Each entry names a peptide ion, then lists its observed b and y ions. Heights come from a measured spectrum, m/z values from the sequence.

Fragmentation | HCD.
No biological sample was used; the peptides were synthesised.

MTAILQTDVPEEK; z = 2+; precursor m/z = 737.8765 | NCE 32
1) 147.113;3 (y1)
2) 233.095;12 (b2)
3) 276.155;10 (y2)
4) 304.133;30 (b3)
5) 405.198;2 (y3)
6) 417.217;19 (b4)
7) 473.230;2 (y8 2+)
8) 502.251;100 (y4)
9) 529.772;1 (y9 2+)
10) 530.301;4 (b5)
11) 586.314;1 (y10 2+)
12) 601.319;23 (y5)
13) 658.359;1 (b6)
14) 716.346;10 (y6)
15) 759.407;1 (b7)
16) 817.394;27 (y7)
17) 874.434;1 (b8)
18) 945.452;26 (y8)
19) 973.502;1 (b9)
20) 1058.536;42 (y9)
21) 1171.620;10 (y10)
22) 1242.658;8 (y11)
23) 1343.705;2 (y12)

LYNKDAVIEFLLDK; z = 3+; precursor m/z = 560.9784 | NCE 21
1) 147.113;5 (y1)
2) 244.658;1 (y4 2+)
3) 262.140;17 (y2)
4) 277.155;18 (b2)
5) 317.663;1 (b5 2+)
6) 318.192;8 (y5 2+)
7) 353.182;7 (b6 2+)
8) 375.224;23 (y3)
9) 382.713;9 (y6 2+)
10) 391.198;3 (b3)
11) 402.716;32 (b7 2+)
12) 439.255;79 (y7 2+)
13) 459.258;24 (b8 2+)
14) 488.308;23 (y4)
15) 488.789;4 (y8 2+)
16) 519.293;2 (b4)
17) 523.779;30 (b9 2+)
18) 597.314;11 (b10 2+)
19) 634.320;2 (b5)
20) 635.376;70 (y5)
21) 645.869;4 (y11 2+)
22) 653.856;5 (b11 2+)
23) 702.890;62 (y12 2+)
24) 705.357;37 (b6)
25) 710.398;2 (b12 2+)
26) 764.419;100 (y6)
27) 767.911;1 (b13 2+)
28) 784.422;28 (y13 2+)
29) 804.425;100 (b7)
30) 877.503;52 (y7)
31) 917.509;13 (b8)
32) 976.571;1 (y8)
33) 1046.552;6 (b9)
34) 1162.635;1 (y10)
35) 1193.620;2 (b10)
36) 1306.704;1 (b11)

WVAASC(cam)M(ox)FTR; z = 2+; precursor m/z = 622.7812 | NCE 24
1) 175.119;2 (y1)
2) 276.167;3 (y2)
3) 286.155;37 (b2)
4) 357.192;16 (b3)
5) 409.170;3 (y6 2+)
6) 423.235;4 (y3)
7) 428.229;5 (b4)
8) 480.207;9 (y8 2+)
9) 529.742;3 (y9 2+)
10) 570.270;2 (y4)
11) 730.301;5 (y5)
12) 817.333;21 (y6)
13) 888.370;27 (y7)
14) 959.407;100 (y8)
15) 969.396;2 (b8)
16) 1058.476;7 (y9)